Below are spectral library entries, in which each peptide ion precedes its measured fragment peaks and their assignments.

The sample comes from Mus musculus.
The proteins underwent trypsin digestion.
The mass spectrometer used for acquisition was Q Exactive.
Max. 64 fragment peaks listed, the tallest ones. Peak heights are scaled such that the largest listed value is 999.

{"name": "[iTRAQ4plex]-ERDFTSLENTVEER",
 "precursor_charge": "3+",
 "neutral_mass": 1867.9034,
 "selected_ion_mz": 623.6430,
 "peak_list": [[110.0710, 394], [136.0760, 124], [145.1080, 165, "whole tag"], [173.1290, 121], [175.1190, 389, "y1"], [237.1510, 95], [246.1570, 118, "a1"], [253.0930, 96], [265.1640, 82], [273.1440, 298, "b3(2+)"], [291.2150, 864], [304.1610, 395, "y2"], [305.1400, 102], [313.6910, 148], [329.2310, 147], [349.2280, 84], [383.2040, 131], [388.1970, 84, "b5-18(2+)"], [395.1610, 271], [397.2020, 112, "b5(2+)"], [404.2990, 502], [409.1580, 225], [423.2000, 142], [426.7210, 137], [430.6790, 185], [431.7120, 263, "b6-18(2+)"], [433.2040, 215, "y3"], [440.7180, 280, "b6(2+)"], [442.2780, 106], [442.3150, 123], [457.6670, 94], [466.6720, 999], [483.2630, 102], [503.2950, 381], [517.3830, 224], [524.3550, 162], [528.2540, 107, "b3-17"], [532.2730, 234, "y4"], [534.2070, 91], [545.2820, 109, "b3"], [548.2040, 86], [561.7820, 139, "b8(2+)"], [565.2230, 121], [600.3830, 124], [612.7260, 97], [628.4160, 161], [633.3210, 207, "y5"], [644.4110, 92], [645.4480, 80], [676.7540, 78], [680.2510, 629], [697.4480, 80], [728.4420, 102], [730.3380, 129, "y6-17"], [747.3640, 358, "y6"], [774.4850, 101], [852.4340, 115, "a6"], [858.3950, 103, "y7-18"], [859.3840, 104, "y7-17"], [862.4180, 234, "b6-18"], [876.4060, 286, "y7"], [880.4290, 205, "b6"], [932.3380, 104], [965.5190, 136]]}
Assignment confidence: very strong

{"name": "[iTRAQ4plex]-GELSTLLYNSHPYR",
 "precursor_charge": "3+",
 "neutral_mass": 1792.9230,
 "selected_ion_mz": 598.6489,
 "peak_list": [[102.0550, 95, "imm(E)"], [110.0710, 422, "imm(H)"], [120.0810, 162], [136.0760, 999, "imm(Y)"], [145.1080, 213, "whole tag"], [158.0920, 103, "y1-17"], [175.1190, 470, "y1"], [246.1560, 163], [278.1500, 146], [286.6500, 70, "y4(2+)"], [291.2150, 330], [331.1730, 162, "b2"], [331.1890, 189], [344.1240, 67], [360.6750, 66], [374.6730, 116], [388.1930, 94], [404.2990, 71], [406.2040, 341], [416.2620, 87, "a3"], [418.2080, 206, "y3-17"], [430.2570, 463], [435.2330, 674, "y3"], [444.2580, 422, "b3"], [474.2650, 201], [501.3310, 71], [513.2790, 284, "b4-18"], [517.2360, 72], [528.3260, 114], [529.3260, 647], [531.2900, 210, "b4"], [535.2470, 126], [553.3100, 96], [570.3000, 86], [572.2940, 191, "y4"], [574.2570, 109], [588.3100, 101], [592.2680, 163], [596.3160, 285], [603.3040, 122], [611.2800, 108], [614.3270, 774, "b5-18"], [632.3380, 428, "b5"], [635.2810, 93], [642.4120, 107], [659.3260, 293, "y5"], [701.3960, 64], [716.3880, 114], [717.4330, 84], [727.4120, 355, "b6-18"], [734.3500, 89], [745.4220, 376, "b6"], [756.3430, 127, "y6-17"], [773.3690, 479, "y6"], [814.4580, 86], [852.3470, 111], [858.5050, 169, "b7"], [919.4050, 126, "y7-17"], [935.4600, 91], [936.4330, 576, "y7"], [947.5210, 69], [981.3920, 82], [1049.5170, 190, "y8"], [1153.4380, 89]]}
Assignment confidence: very strong

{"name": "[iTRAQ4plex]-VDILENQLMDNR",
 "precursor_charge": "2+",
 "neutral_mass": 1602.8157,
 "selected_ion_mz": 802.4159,
 "peak_list": [[110.0710, 23], [112.0870, 24, "imm(R-17)"], [136.0760, 28], [145.1090, 217, "whole tag"], [158.0920, 45, "y1-17"], [175.1190, 207, "y1"], [216.1820, 83, "a1"], [226.0820, 29], [229.1180, 22, "DI internal"], [232.1410, 25], [242.1500, 25, "QL internal"], [243.1090, 63, "NQ internal"], [243.1330, 22, "LE internal"], [244.1770, 81, "b1"], [250.1520, 33], [254.1250, 25], [255.1090, 41], [272.1350, 187, "y2-17"], [287.2200, 33], [289.1620, 771, "y2"], [347.1680, 61], [354.1400, 33, "ENQ-18 internal"], [356.1930, 35, "NQL internal"], [357.2010, 26], [358.2010, 34], [359.2050, 999, "b2"], [370.1350, 27], [372.1510, 36, "ENQ internal"], [387.1620, 34, "y3-17"], [404.1890, 54, "y3"], [444.2580, 26], [444.2940, 104, "a3"], [472.2890, 379, "b3"], [485.2350, 43, "LENQ internal"], [518.2020, 29, "y4-17"], [535.2300, 59, "y4"], [557.3780, 21, "a4"], [585.3730, 128, "b4"], [598.3240, 27], [632.3010, 27], [648.3140, 59, "y5"], [714.4160, 95, "b5"], [759.3440, 27, "y6-17"], [776.3720, 47, "y6"], [828.4620, 44, "b6"], [845.4870, 26], [873.3890, 48, "y7-17"], [887.4760, 42], [890.4150, 185, "y7"], [919.5380, 35], [956.5180, 44, "b7"], [1001.4460, 46, "y8-18"], [1002.4350, 38, "y8-17"], [1019.4580, 200, "y8"], [1030.0420, 50], [1115.5150, 27, "y9-17"], [1131.0720, 28], [1132.5420, 227, "y9"], [1244.7010, 67], [1245.6160, 132, "y10"], [1343.6270, 35, "y11-17"], [1360.6520, 170, "y11"], [1442.6949, 24], [1459.7220, 141]]}
Assignment confidence: very strong